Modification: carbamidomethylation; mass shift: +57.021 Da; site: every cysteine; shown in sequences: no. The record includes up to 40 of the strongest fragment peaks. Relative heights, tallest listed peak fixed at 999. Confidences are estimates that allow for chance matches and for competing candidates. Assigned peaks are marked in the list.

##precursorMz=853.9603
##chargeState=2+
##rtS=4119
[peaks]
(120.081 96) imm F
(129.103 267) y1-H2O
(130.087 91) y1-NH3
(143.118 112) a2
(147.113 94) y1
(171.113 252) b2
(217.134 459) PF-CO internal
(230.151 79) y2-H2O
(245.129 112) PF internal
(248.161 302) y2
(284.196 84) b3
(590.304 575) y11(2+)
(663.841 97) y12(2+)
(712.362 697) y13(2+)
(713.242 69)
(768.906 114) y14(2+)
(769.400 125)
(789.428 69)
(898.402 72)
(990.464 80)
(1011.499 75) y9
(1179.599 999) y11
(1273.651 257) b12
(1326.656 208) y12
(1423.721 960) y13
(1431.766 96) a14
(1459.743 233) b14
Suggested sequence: GLLPFPAINVNDSVTK, carrying a sodium ion in place of a proton (+21.982 Da) at an undetermined site
Chance of being right: 90%
Protein: Adenosylhomocysteinase (ahcY, Q57AG3)
Protein positions: 207-222
Protein's organism: Brucella abortus
Precursor neutral mass: 1705.906 Da

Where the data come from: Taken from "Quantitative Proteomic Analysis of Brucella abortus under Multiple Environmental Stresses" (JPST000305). Sampled organism(s): Brucella abortus. Enzymatic digestion was performed using trypsin. Acquisition instrument: Q Exactive.